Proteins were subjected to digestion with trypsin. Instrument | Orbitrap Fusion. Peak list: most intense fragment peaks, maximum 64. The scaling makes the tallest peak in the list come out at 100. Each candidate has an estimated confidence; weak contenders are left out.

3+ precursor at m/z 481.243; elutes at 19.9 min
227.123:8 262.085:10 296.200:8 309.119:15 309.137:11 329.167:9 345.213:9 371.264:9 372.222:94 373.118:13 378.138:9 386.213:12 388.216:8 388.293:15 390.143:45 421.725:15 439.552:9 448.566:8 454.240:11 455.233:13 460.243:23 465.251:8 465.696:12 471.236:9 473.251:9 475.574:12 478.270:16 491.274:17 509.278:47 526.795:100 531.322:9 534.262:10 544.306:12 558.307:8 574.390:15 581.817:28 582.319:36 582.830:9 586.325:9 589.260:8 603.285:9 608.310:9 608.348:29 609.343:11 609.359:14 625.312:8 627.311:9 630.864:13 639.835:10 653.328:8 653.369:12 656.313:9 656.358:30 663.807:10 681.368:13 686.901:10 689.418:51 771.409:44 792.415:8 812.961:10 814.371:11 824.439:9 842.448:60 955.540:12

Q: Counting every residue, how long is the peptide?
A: The peptide has 13 residues.

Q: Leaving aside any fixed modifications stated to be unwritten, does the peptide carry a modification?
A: Yes, the peptide carries oxidation on M1.

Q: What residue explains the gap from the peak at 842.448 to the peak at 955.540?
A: The observed gap, 113.092, agrees with the residue mass of leucine or isoleucine (L/I), 113.084.

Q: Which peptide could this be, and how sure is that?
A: M[+15.9949]NQPLAYVHPGAK
Estimated probability: 99%

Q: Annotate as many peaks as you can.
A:
372.222: y4
509.278: y5
608.348: y6
771.409: y7
386.213: y7 2+
842.448: y8
421.725: y8 2+
955.540: y9
478.270: y9 2+
526.795: y10 2+
262.085: b2
390.143: b3
582.319: y11-NH3 2+
373.118: b3-NH3
475.574: p-NH3 3+
471.236: AYVH internal
544.306: PLAYV internal
681.368: PLAYVH internal